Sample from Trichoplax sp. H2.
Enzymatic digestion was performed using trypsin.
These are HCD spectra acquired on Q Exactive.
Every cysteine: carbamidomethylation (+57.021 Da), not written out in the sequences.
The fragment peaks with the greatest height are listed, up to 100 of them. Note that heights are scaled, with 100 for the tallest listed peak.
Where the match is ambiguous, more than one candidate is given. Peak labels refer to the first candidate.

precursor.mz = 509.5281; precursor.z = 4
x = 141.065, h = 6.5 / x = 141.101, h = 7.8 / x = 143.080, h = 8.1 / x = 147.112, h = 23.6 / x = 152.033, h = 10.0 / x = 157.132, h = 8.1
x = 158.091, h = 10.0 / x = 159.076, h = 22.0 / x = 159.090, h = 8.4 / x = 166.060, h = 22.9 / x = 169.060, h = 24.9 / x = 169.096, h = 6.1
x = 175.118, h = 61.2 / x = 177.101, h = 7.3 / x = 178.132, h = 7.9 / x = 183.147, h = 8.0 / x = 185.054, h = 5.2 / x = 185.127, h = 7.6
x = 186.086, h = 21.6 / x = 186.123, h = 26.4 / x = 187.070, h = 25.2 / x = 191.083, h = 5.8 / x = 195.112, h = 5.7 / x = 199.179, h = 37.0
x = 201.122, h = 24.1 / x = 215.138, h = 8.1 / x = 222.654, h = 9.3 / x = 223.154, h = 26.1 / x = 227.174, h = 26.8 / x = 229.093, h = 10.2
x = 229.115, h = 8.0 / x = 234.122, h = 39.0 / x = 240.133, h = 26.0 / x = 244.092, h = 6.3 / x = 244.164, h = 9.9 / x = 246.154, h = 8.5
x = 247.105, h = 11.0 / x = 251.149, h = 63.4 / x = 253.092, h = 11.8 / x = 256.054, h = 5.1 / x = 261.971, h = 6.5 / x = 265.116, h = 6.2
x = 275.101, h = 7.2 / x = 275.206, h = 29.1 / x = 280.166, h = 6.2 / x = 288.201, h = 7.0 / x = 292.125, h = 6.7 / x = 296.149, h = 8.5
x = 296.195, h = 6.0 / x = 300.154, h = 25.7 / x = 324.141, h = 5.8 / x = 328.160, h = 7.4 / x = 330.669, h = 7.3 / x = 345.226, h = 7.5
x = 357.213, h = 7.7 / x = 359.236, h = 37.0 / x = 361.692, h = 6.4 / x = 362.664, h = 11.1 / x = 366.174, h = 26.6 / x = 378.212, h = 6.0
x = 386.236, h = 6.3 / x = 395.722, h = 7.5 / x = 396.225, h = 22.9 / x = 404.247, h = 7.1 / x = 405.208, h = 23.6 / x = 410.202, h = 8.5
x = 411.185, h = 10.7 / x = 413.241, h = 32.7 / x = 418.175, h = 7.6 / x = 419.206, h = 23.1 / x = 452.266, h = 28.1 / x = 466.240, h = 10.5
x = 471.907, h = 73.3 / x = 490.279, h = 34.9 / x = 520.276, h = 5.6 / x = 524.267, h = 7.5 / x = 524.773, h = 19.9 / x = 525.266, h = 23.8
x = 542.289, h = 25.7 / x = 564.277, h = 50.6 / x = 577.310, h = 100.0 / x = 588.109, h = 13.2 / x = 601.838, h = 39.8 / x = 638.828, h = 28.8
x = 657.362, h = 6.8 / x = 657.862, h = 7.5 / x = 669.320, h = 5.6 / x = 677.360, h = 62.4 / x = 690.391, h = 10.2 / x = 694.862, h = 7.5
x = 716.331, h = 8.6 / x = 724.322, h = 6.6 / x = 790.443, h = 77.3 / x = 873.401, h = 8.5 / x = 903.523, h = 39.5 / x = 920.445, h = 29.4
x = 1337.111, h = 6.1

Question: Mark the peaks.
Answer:
- 147.11: y1+ +K
- 275.21: y2+ +K
- 404.25: y3+ +E
- 564.28: y4+ +C
- 677.36: y5+ +L
- 790.44: y6+ +L
- 395.72: y6++
- 903.52: y7+ +L
- 452.27: y7++
- 601.84: y10++ +DAL
- 186.09: b2+ +GQ
- 542.29: b5+ +KVE
- 386.24: y3-H2O+
- 330.67: y5-NH3++
- 657.36: y11-NH3++
- 169.06: b2-NH3+
- 396.23: b4-NH3+
- 525.27: b5-NH3+
- 158.09: a2+
- 300.15: DAL internal
- 357.21: KVE internal
- 418.18: CEK internal
- 520.28: KVEY internal
- 657.86: y11-NH3++ isotope

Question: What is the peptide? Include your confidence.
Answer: GQKVEYQDALLLLCEKK (0.99)

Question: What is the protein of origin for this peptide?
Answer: Heat shock protein 60 (TRIADDRAFT_54071, B3RR11, Trichoplax adhaerens), residues 235 to 251.

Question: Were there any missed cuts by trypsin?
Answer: 2 altogether: after K3 and K16.

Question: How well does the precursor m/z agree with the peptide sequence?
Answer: The error is +0.7 ppm, given a calculated m/z of 509.5278.